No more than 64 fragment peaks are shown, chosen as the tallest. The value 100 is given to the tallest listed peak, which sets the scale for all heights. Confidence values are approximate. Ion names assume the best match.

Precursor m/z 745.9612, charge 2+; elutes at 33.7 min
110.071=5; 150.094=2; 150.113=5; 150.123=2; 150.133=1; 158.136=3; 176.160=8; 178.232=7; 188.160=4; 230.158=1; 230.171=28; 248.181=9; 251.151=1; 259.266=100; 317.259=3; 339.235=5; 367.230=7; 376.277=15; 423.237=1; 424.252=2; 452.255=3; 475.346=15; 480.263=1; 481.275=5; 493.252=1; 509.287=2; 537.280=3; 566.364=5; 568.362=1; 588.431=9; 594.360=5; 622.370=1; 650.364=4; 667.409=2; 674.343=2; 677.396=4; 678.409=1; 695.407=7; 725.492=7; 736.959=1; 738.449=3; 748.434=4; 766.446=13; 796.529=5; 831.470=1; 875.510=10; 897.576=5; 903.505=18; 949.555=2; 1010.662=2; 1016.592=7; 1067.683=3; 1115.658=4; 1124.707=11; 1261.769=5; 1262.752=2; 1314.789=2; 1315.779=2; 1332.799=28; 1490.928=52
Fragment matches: [(376.277, "y1"), (475.346, "y2"), (588.431, "y3"), (725.492, "y4"), (796.529, "y5"), (897.576, "y6"), (1010.662, "y7"), (1067.683, "y8"), (1124.707, "y9"), (367.230, "b1"), (424.252, "b2"), (481.275, "b3"), (594.360, "b4"), (695.407, "b5"), (766.446, "b6"), (903.505, "b7"), (452.255, "b7(2+)"), (1016.592, "b8"), (1115.658, "b9"), (677.396, "b5-H2O"), (748.434, "b6-H2O"), (339.235, "a1"), (566.364, "a4"), (667.409, "a5"), (738.449, "a6"), (875.510, "a7"), (736.959, "prec-H2O(2+)"), (1490.928, "prec"), (423.237, "int. LTAH"), (110.071, "imm H"), (230.171, "cleaved tag")]
First choice: (+229.16)-HGGLTAHIVK(+229.16) (99%)
Modified residues: a TMT 6/10/11-plex tag on the N-terminus and a TMT 6/10/11-plex tag on K10
Elemental formula: C62[13C]8H117N17[15N]2O16
Theoretical neutral mass: 1489.9135 Da
Cleavages seen: 9 of 9
Taxon: Bacillus subtilis
Order taken from the database: none

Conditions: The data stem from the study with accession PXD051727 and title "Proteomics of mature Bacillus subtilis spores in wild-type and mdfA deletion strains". Derived from Bacillus subtilis PY79. Sample conditions: strain: PY79; material: mature spores; extract: high pH reversed-phase peptide fraction; fraction: 6. Peptides were produced with trypsin as the protease. MS used: Orbitrap Fusion.